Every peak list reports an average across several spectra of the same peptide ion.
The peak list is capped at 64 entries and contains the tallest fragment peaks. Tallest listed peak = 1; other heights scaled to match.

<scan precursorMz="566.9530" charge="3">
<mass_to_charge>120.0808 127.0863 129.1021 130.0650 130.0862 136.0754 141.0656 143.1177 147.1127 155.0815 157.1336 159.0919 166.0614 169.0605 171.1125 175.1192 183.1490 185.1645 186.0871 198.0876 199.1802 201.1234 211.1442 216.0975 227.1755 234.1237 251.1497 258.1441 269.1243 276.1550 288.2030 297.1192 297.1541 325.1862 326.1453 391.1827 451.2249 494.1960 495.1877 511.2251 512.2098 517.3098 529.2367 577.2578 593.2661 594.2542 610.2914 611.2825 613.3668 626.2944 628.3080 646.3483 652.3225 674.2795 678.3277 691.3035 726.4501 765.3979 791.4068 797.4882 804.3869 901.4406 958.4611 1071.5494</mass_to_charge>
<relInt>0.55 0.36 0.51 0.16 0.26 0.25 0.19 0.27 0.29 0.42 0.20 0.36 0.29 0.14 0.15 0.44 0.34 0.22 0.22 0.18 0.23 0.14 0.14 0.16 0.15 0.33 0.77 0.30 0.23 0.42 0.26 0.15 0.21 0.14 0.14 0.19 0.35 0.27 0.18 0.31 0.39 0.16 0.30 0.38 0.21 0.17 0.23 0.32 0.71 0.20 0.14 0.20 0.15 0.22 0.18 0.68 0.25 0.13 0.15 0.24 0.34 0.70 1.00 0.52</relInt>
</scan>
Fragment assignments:
  147.1127 y(1)+
  276.1550 y(2)+
  391.1827 y(3)+
  577.2578 y(4)+
  691.3035 y(5)+
  804.3869 y(6)+
  901.4406 y(7)+
  451.2249 y(7)++
  958.4611 y(8)+
  1071.5494 y(9)+
  186.0871 b(2)+
  529.2367 b(6)+
  628.3080 b(7)+
  129.1021 y(1)-H2O+
  130.0862 y(1)-NH3+
  258.1441 y(2)-H2O+
  674.2795 y(5)-NH3+
  169.0605 b(2)-NH3+
  297.1192 b(4)-NH3+
  511.2251 b(6)-H2O+
  512.2098 b(6)-NH3+
  610.2914 b(7)-H2O+
  611.2825 b(7)-NH3+
  127.0863 GP-CO internal
  143.1177 IG-CO internal
  155.0815 GP internal
  171.1125 IG internal
  183.1490 PL-CO internal
  198.0876 NT-H2O internal
  201.1234 TV internal
  211.1442 PL internal
  216.0975 NT internal
  325.1862 PLN internal
  626.2944 PLNWD internal
  159.0919 imm(W)
Best match: ANGANTVIGPLNWDEK
Probability: 99%
Could also be: none
Chemical formula: C74H115N21O25; Calculated mass: 1697.8373 Da; Backbone bonds with an ion: 11 of 15; Source protein: Leucine-specific-binding protein (livK, P04816); Residues: 331-346

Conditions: Biological source: Escherichia coli. The experiment used HCD for fragmentation.